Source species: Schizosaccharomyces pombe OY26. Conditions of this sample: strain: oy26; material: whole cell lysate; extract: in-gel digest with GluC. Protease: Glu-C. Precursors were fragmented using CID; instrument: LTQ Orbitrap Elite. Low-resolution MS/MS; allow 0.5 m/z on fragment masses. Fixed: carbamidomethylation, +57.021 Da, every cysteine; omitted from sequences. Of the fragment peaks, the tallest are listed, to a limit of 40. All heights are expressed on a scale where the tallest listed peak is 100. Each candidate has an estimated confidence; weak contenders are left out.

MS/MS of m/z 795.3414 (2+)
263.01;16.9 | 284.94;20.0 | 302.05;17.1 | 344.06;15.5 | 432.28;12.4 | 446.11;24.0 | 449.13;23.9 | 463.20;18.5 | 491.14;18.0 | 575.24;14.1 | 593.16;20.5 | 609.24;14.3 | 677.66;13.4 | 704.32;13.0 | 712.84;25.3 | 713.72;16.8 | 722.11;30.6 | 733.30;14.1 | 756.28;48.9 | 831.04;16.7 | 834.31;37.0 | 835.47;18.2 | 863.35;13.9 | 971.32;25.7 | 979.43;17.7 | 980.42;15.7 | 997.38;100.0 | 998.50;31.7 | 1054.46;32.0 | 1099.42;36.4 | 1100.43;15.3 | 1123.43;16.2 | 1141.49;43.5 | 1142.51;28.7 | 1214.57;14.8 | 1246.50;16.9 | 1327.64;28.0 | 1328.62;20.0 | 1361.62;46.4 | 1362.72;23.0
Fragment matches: y(2) 263.01, b(3) 344.06, y(3) 449.13, a(4) 463.20, b(4) 491.14, y(5)-18 575.24, y(5) 593.16, b(12)^2 722.11, b(6) 733.30, y(6) 756.28, b(7) 834.31, b(7) iso1 835.47, y(8) 971.32, b(8)-18 979.43, b(8) 997.38, b(8) iso1 998.50, b(9) 1054.46, y(9) 1099.42, y(9) iso1 1100.43, b(10)-18 1123.43, b(10) 1141.49, b(10) iso1 1142.51, y(10) 1246.50, b(11) 1327.64, b(11) iso1 1328.62, y(11) 1361.62, y(11) iso1 1362.72
Assignment: VEDFKNTYGSWDE
Assignment confidence: almost certain
Alternatives: nothing close
Mods: none | Formula: C71H96N16O26 | Mass error: +0.1 ppm | Share of listed intensity explained: 78% | Bonds covered: 11 of 12 | From protein: Dihydrofolate reductase (dfr1, P36591) | Position in protein: 78-90 | Organism: Schizosaccharomyces pombe | Neutral mass: 1588.668 Da | Order taken from the database: V1-E2